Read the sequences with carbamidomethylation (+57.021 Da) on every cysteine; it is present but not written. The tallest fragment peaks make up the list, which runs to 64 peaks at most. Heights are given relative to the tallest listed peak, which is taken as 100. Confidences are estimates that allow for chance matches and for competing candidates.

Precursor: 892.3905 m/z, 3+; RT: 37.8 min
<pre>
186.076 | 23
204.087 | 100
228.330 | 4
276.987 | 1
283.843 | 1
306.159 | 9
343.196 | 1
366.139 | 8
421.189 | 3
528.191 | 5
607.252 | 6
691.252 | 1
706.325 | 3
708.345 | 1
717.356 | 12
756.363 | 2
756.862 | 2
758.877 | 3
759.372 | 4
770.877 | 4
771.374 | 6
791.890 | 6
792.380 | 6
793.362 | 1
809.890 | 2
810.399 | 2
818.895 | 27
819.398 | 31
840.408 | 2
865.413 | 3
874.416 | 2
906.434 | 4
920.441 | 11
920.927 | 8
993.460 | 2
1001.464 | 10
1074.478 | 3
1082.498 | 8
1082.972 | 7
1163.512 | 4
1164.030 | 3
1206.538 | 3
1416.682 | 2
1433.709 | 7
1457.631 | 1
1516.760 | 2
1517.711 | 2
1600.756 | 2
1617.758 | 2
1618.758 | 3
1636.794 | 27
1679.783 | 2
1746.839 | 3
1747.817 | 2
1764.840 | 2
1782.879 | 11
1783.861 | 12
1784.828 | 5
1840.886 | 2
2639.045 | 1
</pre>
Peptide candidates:
#1 KVDNASLVADDMR with an N-glycan of about 1241 Da, composition not settled 0.90
Observed mass: 2674.150 Da
Peak identities: 186.076 HexNAc-H2O oxonium; 204.087 HexNAc oxonium; 306.159 y2; 343.196 b3; 366.139 HexHexNAc oxonium; 421.189 y3; 528.191 Hex2HexNAc oxonium; 607.252 y5; 706.325 y6; 717.356 Y0^2; 818.895 Y1^2; 819.398 y7; 906.434 y8; 920.441 Y2^2; 993.460 Y2+Fuc^2; 1001.464 Y3^2; 1074.478 y10-NH3; 1082.498 Y4^2; 1163.512 Y5^2; 1206.538 y11; 1433.709 Y0; 1636.794 Y1

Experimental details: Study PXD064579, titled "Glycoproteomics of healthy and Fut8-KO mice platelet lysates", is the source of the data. Sample origin: Mus musculus. Sample details: material: platelet lysate; extract: HILIC glycopeptide enrichment of tryptic peptides. Proteins were proteolysed with trypsin. Fragmentation: HCD; instrument: Orbitrap Exploris 480.